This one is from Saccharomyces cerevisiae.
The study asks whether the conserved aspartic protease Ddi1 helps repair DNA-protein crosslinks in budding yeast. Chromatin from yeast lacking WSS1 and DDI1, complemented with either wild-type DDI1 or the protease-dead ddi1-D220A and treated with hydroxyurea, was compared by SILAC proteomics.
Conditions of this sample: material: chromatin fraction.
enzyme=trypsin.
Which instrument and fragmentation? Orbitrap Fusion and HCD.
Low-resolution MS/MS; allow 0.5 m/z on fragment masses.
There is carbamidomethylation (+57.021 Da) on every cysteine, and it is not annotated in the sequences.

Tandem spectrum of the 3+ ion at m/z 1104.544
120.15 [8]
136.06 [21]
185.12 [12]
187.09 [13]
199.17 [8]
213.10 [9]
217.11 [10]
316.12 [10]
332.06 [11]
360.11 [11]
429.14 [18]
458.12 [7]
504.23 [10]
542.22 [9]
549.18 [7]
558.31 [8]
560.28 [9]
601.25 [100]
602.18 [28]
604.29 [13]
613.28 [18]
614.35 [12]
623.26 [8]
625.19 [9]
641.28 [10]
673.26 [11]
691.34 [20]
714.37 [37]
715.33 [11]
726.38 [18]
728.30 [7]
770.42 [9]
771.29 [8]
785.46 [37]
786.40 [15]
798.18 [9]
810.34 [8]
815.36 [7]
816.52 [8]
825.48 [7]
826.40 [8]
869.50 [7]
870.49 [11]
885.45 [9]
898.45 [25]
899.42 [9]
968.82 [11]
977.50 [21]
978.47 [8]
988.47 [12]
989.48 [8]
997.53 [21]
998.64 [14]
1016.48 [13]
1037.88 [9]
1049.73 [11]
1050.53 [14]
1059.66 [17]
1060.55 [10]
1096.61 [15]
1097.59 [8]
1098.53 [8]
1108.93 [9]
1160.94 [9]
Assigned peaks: immonium F at 120.15, immonium Y at 136.06, a3 at 332.06, b3 at 360.11, y4-18 or a4 at 429.14, y5 at 504.23, y6 at 601.25, y6+i at 602.18, b5 at 604.29, b6-18 at 673.26, b6 at 691.34, y7 at 714.37, y7+i at 715.33, b7-18 at 770.42, y8 at 785.46, y8+i at 786.40, b15(2+) at 869.50, y9 at 898.45, b17(2+) at 977.50, a9 at 988.47, y10 at 997.53, y10+i at 998.64, b9 at 1016.48, y11 at 1096.61, y11+i at 1097.59, b19(2+) at 1108.93
Sequences that fit:
- MDLPFSPEVNVYDTEDTYVVVLALPGANSR, very likely, 90%
PTMs: none
Molecular formula: C148H227N35O49S
Calculated monoisotopic mass: 3310.6068 Da
Explained intensity: 57%
Cleavages seen: 13 of 29
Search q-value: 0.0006
From protein: Heat shock protein 42 (HSP42, Q12329)
Position in protein: 238-267
Organism: Saccharomyces cerevisiae
Observed mass: 3310.610 Da